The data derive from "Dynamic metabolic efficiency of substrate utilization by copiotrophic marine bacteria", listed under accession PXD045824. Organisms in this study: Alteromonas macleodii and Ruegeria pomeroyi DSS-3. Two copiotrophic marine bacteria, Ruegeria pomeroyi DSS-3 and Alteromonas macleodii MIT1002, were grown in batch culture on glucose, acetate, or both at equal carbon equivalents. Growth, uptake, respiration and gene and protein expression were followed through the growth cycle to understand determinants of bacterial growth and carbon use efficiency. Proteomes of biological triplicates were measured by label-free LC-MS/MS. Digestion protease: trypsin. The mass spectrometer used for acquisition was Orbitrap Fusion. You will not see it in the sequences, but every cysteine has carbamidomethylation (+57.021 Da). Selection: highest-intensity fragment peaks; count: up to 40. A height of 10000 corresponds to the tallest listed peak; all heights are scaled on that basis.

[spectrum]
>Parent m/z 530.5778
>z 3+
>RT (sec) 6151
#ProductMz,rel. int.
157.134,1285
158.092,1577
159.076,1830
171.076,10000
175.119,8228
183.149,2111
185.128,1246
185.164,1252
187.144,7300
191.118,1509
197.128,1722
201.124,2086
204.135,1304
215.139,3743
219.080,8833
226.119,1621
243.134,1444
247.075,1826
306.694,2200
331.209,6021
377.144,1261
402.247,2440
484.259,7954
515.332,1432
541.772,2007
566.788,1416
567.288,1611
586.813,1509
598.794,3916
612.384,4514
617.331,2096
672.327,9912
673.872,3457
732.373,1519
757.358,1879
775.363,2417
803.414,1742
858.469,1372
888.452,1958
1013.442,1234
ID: DMFNDFAFRDGVR, probability 0.99
PTMs: none
Chemical formula: C70H100N20O21S
Calculated monoisotopic mass: 1588.7093 Da
Explained intensity: 45%
Bonds covered: 6 of 12
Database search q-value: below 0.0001
Organism: Ruegeria pomeroyi
Observed mass: 1588.712 Da
Order taken from the database: D1-M2, F6-D10, G11-V12
Peak labels:
mz,ion
672.327,y11++
219.080,a2
175.119,y1
484.259,y8++
331.209,y3
598.794,y10++
541.772,y9++
247.075,b2
803.414,y7-NH3
158.092,y1-NH3
732.373,y6-NH3
377.144,internal FND